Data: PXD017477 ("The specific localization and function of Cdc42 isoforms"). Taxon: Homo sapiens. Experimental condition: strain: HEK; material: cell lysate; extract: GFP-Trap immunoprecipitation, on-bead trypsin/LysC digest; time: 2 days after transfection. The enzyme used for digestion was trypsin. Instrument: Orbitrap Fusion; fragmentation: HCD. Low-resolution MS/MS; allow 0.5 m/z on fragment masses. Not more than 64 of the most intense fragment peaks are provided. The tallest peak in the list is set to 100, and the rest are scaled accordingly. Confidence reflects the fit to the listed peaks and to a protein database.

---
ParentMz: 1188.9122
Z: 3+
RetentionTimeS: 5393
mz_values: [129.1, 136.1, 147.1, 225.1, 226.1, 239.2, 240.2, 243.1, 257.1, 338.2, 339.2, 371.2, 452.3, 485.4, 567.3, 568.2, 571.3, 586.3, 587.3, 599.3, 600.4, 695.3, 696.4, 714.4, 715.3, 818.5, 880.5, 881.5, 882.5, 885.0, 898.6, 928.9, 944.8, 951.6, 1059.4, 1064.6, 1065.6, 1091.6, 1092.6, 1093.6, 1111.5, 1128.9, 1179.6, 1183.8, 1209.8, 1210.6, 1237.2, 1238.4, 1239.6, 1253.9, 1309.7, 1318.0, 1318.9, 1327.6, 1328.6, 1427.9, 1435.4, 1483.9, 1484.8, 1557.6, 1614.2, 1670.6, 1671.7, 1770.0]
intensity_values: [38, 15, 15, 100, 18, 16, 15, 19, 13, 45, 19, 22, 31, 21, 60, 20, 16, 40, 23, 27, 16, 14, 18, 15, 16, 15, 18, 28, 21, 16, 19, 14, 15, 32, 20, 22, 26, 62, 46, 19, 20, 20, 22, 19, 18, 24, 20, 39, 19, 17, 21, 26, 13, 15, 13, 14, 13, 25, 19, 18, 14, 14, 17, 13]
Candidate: SHLNFSMLESPALHCQ[+0.9840]PSTSSAFPIGSSGFSLVK
Confidence: speculative, 30%
Competing matches: SHLNFSMLESPALHCQPSTSSAFPIGSSGFSLVK picked at isotope +1 (speculative, 30%)
Annotated peaks (best match): 147.1 y1, 881.5 y9, 1091.6 y11, 1309.7 y13, 885.0 y18^2, 1253.9 y25^2, 1318.0 y26^2, 1557.6 y30^2, 1614.2 y31^2, 1670.6 y32^2, 225.1 b2, 338.2 b3, 452.3 b4, 599.3 b5, 1059.4 b9, 1427.9 b13, 714.4 b13^2, 1128.9 b21^2, 129.1 y1-H2O, 571.3 a5, 1483.9 y29^2 or y15, 1092.6 y11 13C